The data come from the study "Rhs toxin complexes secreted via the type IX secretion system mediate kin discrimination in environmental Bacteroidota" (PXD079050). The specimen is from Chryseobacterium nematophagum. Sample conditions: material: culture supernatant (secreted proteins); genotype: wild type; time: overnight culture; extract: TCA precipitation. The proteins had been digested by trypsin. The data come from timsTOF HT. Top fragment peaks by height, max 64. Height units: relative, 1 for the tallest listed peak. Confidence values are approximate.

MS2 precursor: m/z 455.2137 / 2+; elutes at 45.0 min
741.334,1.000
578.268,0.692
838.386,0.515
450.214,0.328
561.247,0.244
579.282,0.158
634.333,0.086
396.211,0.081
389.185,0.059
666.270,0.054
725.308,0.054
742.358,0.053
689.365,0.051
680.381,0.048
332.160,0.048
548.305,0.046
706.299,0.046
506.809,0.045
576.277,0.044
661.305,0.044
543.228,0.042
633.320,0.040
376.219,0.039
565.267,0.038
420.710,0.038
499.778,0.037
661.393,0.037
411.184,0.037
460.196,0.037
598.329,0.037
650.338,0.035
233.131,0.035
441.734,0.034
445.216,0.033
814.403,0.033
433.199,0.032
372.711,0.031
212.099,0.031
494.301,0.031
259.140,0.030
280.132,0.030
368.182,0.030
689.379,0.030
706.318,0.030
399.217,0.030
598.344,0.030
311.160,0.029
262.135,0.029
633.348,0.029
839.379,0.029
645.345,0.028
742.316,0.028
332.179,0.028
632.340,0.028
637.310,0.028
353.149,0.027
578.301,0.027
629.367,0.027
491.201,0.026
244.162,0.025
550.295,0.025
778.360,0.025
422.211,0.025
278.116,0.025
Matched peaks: b3 332.16 | y7-NH3++ 411.18 | y4 450.21 | y5-NH3 561.25 | y5 578.27 | y6 741.33 | y7 838.39
Best hit: APYQGMSR
Estimated confidence: strong
Mods: none
Bond coverage: 4 of 7
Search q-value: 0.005
Neutral mass: 908.413 Da